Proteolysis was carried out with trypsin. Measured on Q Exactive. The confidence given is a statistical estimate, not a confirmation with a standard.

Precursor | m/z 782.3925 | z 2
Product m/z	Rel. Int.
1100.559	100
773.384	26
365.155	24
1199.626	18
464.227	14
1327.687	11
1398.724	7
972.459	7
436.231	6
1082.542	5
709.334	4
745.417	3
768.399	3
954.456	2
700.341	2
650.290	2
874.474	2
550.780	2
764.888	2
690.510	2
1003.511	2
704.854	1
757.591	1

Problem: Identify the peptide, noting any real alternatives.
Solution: [+27.9949]-HAQVPEEARELEK [90%]

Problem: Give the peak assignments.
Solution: 745.417 -> y(6), 874.474 -> y(7), 1003.511 -> y(8), 1100.559 -> y(9), 550.780 -> y(9)(2+), 1199.626 -> y(10), 1327.687 -> y(11), 1398.724 -> y(12), 365.155 -> b(3), 464.227 -> b(4), 709.334 -> b(12)(2+), 1082.542 -> y(9)-18, 700.341 -> b(12)-18(2+), 436.231 -> a(4), 773.384 -> precursor-18(2+)

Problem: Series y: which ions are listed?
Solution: y6, y7, y8, y9, y10, y11 and y12.

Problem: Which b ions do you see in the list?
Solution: b3, b4 and b12.

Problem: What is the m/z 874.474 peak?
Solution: The ion observed at m/z 874.474 is y(7). It represents the last 7 residues (EARELEK), charge 1+.